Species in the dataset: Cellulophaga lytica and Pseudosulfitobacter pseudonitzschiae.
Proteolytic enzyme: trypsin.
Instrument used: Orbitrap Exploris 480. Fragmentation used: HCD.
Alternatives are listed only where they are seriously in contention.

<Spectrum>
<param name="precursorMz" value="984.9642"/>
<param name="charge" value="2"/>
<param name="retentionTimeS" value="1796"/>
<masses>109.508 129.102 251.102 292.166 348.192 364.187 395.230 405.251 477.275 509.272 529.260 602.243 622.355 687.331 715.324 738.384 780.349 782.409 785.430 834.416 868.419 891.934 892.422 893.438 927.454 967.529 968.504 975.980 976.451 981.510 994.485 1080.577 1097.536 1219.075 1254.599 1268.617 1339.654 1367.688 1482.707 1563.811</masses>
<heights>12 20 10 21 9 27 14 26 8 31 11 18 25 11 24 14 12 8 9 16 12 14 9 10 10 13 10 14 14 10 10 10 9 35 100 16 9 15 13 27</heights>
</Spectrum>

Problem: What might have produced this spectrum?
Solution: DAN(+0.98)GKDLPYTINQTMMR (secure)

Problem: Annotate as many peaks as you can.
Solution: 602.243 [b6], 687.331 [a7], 715.324 [b7], 780.349 [y6], 834.416 [y14²⁺], 891.934 [y15²⁺], 893.438 [y7], 927.454 [y16²⁺], 976.451 [precursor-NH3²⁺], 994.485 [y8], 1254.599 [y10], 1367.688 [y11], 1482.707 [y12]

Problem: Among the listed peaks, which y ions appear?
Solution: y6, y7, y8, y10, y11, y12, y14, y15 and y16.

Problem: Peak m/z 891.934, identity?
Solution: The m/z 891.934 peak is y15²⁺, meaning the last 15 residues (NGKDLPYTINQTMMR), charge 2+.